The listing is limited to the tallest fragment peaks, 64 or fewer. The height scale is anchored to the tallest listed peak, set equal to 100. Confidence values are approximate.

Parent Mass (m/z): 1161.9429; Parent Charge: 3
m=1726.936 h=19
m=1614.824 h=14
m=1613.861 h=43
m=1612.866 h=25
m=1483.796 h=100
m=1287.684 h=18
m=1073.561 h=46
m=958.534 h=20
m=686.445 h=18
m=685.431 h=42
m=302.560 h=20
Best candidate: VNGDLKDLATTVTDTDVIEPVTIDSADGLNILR
Estimated confidence: 0.60
Competing matches: none
Neutral mass: 3482.807 Da
Fragment ions: y6 685.431, y9 958.534, y10 1073.561, y12 1287.684, y14 1483.796, y15 1612.866, y15 isotope 1613.861

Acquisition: Material from Microbacterium sp. was analysed. Recorded for this sample: strain: Viu2A. Proteolysis was carried out with trypsin. The experiment used Q Exactive HF as its mass spectrometer.